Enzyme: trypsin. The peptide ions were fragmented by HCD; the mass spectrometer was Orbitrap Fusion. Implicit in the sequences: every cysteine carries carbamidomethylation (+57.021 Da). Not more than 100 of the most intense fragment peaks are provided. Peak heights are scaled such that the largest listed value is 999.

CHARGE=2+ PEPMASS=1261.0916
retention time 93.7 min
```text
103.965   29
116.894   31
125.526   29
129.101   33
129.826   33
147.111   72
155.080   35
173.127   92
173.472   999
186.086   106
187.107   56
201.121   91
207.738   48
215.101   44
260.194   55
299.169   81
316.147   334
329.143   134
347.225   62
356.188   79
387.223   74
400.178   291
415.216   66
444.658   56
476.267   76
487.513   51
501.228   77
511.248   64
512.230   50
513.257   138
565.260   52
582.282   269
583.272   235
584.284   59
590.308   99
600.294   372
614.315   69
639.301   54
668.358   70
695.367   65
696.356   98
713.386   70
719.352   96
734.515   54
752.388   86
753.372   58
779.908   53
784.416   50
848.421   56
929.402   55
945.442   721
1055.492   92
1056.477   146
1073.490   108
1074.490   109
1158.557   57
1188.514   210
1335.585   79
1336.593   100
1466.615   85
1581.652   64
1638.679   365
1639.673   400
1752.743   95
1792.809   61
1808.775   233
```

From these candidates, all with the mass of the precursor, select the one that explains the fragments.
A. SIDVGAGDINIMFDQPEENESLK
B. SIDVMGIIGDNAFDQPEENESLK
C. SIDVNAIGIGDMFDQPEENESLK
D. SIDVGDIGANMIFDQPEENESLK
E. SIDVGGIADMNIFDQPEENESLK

The answer is C. Compare the matched b and y ions: 14 for A, 13 for B, 18 for C, 13 for D and 15 for E.

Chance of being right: 0.99
Assignments:
945.442 y8
1639.673 y14 iso1
600.294 b6
1638.679 y14
316.147 b3
400.178 internal-DVNA
582.282 b6-18
583.272 b6-17
1808.775 y16
1188.514 y10
1056.477 y9-17
329.143 internal-DVN
1074.490 y9 iso1
1073.490 y9
186.086 internal-NA
1336.593 y11 iso1
590.308 y5
696.356 b7-17
719.352 y6
173.127 a2
1055.492 y9-18
201.121 b2
752.388 b8-18
1466.615 y12
299.169 internal-NAI
1335.585 y11
356.188 internal-NAIG
476.267 y4
147.111 y1
713.386 b7
415.216 b4
695.367 b7-18
511.248 b5-18
1581.652 y13
347.225 y3
753.372 b8-17
187.107 internal-DV-28
260.194 y2
512.230 b5-17
215.101 internal-DV
129.101 y1-18